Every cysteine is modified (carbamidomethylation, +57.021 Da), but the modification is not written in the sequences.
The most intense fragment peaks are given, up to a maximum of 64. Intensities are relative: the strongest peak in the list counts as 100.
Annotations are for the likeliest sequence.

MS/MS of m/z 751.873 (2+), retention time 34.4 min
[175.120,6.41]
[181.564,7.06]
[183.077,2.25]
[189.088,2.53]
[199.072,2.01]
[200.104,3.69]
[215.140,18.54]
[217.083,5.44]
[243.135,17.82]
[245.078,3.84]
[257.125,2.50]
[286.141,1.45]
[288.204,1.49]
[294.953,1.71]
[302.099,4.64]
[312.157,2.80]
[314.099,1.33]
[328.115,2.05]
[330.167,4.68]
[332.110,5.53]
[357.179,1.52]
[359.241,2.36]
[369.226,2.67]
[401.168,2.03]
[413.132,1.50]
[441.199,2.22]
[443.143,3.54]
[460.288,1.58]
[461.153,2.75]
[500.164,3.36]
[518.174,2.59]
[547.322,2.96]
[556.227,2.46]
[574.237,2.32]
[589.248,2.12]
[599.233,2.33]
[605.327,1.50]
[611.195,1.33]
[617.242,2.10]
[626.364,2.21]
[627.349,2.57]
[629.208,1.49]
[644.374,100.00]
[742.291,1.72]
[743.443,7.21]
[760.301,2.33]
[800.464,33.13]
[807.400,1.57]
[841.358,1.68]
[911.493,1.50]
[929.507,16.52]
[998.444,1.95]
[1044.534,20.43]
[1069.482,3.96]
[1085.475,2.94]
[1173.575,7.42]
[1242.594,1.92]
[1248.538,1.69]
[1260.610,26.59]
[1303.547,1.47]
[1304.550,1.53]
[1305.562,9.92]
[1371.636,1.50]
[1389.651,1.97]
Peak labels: 175.12 y1, 189.09 int. ST, 199.07 int. ES-H2O, 215.14 a2, 217.08 int. ES, 243.14 b2, 245.08 int. ED, 286.14 int. EGV, 288.20 y2, 302.10 int. DEG, 312.16 b3-H2O, 314.10 int. SED-H2O, 330.17 b3, 332.11 int. SED, 357.18 int. PSTA, 359.24 y3, 401.17 int. DEGV, 441.20 b4-H2O, 460.29 y4, 461.15 int. ESED, 547.32 y5, 556.23 b5-H2O, 574.24 b5, 626.36 y6-H2O, 627.35 y6-NH3, 644.37 y6, 742.29 b7-H2O, 743.44 y7, 760.30 b7, 800.46 y8, 841.36 b8-H2O, 911.49 y9-H2O, 929.51 y9, 1044.53 y10, 1173.58 y11, 1242.59 y12-H2O, 1260.61 y12, 1371.64 y13-H2O, 1389.65 y13
What it could be:
1) LESEDEGVPSTAIR - firm
Modified residues: none; Elemental formula: C62H103N17O26; Monoisotopic mass: 1501.7260 Da; Bond coverage: 13 of 13; Protein: Cyclin-dependent kinase 1 (CDC28, P00546); Residues: 44-57; Species: Saccharomyces cerevisiae; Measured neutral mass: 1501.731 Da; Residues the ladder does not order: none

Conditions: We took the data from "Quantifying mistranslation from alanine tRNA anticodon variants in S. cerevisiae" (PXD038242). The material is from Saccharomyces cerevisiae. Experimental condition: material: cells; medium: medium lacking leucine and uracil. Digestion enzyme: trypsin. Spectra from Orbitrap Eclipse, fragmentation method HCD.